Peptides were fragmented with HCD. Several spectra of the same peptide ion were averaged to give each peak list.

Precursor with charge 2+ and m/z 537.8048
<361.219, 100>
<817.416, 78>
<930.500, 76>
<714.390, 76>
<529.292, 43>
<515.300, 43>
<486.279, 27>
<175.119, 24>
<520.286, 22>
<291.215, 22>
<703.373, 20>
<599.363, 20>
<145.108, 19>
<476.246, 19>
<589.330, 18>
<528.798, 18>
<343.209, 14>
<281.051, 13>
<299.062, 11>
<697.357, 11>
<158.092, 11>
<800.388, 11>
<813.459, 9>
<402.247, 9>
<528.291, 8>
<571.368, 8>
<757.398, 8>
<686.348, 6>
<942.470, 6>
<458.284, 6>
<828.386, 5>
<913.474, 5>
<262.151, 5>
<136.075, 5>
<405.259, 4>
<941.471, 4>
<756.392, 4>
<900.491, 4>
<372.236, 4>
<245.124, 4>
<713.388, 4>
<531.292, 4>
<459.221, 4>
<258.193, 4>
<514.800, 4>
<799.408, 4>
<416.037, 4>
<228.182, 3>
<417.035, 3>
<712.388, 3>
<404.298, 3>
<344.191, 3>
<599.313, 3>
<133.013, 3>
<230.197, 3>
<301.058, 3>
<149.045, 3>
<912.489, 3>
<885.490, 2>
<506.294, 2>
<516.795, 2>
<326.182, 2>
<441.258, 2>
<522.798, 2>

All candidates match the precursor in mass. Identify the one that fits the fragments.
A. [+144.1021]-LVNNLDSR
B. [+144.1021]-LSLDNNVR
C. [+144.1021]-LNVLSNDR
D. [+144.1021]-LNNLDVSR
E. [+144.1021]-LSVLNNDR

Option D: [+144.1021]-LNNLDVSR.

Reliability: 99%
What each peak is: 145.11 (whole tag), 158.09 (y1-NH3), 175.12 (y1), 230.20 (a1), 245.12 (y2-NH3), 258.19 (b1), 262.15 (y2), 343.21 (y3-H2O), 344.19 (y3-NH3), 361.22 (y3), 372.24 (b2), 458.28 (a3), 459.22 (y4-NH3), 476.25 (y4), 486.28 (b3), 528.80 (p-H2O^2+), 529.29 (p-NH3^2+), 571.37 (a4), 589.33 (y5), 599.36 (b4), 686.35 (y6-NH3), 697.36 (b5-NH3), 703.37 (y6), 714.39 (b5), 799.41 (y7-H2O), 800.39 (y7-NH3), 813.46 (b6), 817.42 (y7), 900.49 (b7)